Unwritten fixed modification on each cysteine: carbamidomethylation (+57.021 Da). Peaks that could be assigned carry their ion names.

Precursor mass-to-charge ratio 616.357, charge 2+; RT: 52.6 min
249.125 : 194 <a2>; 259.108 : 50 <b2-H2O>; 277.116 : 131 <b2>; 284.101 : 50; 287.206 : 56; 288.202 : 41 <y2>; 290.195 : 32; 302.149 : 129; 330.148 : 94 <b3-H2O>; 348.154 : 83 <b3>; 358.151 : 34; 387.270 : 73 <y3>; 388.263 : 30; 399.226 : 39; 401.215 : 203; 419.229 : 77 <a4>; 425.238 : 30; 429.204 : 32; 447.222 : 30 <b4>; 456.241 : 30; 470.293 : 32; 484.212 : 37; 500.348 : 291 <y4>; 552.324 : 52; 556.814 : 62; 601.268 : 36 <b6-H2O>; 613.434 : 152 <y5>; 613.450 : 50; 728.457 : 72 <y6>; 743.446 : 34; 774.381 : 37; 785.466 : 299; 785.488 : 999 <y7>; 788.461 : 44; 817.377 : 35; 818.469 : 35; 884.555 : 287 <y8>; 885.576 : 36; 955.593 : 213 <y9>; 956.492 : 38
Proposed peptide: EFAVGDILVLR (firm)
PTMs: none | Monoisotopic mass: 1230.6972 Da | Intensity explained: 66% | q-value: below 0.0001 | Species: Caulobacter vibrioides | Order taken from the database: E1-F2, L10-R11

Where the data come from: Sampled organism(s): Caulobacter vibrioides NA1000. The sample: strain: NA1000; medium: PYE. Digestion of the proteins employed trypsin. Data acquired on timsTOF Pro.